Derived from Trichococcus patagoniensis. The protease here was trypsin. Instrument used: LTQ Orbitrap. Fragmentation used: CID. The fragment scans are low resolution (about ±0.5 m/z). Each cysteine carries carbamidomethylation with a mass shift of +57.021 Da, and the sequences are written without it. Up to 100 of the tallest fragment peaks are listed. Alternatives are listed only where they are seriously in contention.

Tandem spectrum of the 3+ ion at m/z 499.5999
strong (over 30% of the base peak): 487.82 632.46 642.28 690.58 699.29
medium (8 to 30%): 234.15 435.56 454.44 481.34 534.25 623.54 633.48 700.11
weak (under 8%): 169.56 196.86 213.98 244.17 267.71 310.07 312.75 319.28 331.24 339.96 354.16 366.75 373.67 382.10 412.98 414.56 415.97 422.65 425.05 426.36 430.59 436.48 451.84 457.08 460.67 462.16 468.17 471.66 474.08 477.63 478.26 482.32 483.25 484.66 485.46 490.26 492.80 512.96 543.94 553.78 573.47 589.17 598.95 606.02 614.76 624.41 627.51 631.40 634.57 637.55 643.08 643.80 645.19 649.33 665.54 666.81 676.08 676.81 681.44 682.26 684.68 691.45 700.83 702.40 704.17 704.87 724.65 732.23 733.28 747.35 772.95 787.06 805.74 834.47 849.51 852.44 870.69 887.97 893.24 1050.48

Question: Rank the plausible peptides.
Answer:
* VNSEVVHINRDSK | 99%

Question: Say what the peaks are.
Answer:
ion	m/z
y2	234.15
y7++	435.56
y9++	534.25
y10++	598.95
y11++	642.28
y12++	699.29
b2	213.98
b11++	632.46
b12++	676.08
y3-H2O	331.24
y12-H2O++	690.58
b9-H2O++	487.82
b11-H2O++	623.54

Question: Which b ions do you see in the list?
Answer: b2, b11 and b12.